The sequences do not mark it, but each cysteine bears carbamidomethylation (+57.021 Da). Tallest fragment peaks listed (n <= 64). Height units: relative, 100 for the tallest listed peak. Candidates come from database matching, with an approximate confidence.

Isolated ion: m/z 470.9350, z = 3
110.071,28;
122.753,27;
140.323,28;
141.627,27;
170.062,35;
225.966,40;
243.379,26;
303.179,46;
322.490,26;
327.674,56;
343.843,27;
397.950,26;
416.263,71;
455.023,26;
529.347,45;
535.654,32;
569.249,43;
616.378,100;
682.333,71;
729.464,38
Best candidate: SCLHAILSLLQR
Confidence: 99%
Mods: only the fixed ones
Elemental formula: C61H107N19O17S
Monoisotopic mass: 1409.7813 Da
Matched intensity: 54%
Backbone bonds with an ion: 6 of 11
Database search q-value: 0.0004
Observed mass: 1409.783 Da
Residues the ladder does not order: S1-A5, Q11-R12
Matched peaks:
110.071,28 [imm(H)];
122.753,27 [unassigned];
140.323,28 [unassigned];
141.627,27 [unassigned];
170.062,35 [unassigned];
225.966,40 [unassigned];
243.379,26 [unassigned];
303.179,46 [y(2)];
322.490,26 [unassigned];
327.674,56 [unassigned];
343.843,27 [unassigned];
397.950,26 [unassigned];
416.263,71 [y(3)];
455.023,26 [unassigned];
529.347,45 [y(4)];
535.654,32 [unassigned];
569.249,43 [b(5)];
616.378,100 [y(5)];
682.333,71 [b(6)];
729.464,38 [y(6)]

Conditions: The sample derives from Scophthalmus maximus. Conditions of this sample: material: liver lipid droplets; time: 48 hours post-injection; treatment: PBS injection (control). The digestion used trypsin. Setup: Q Exactive HF, HCD.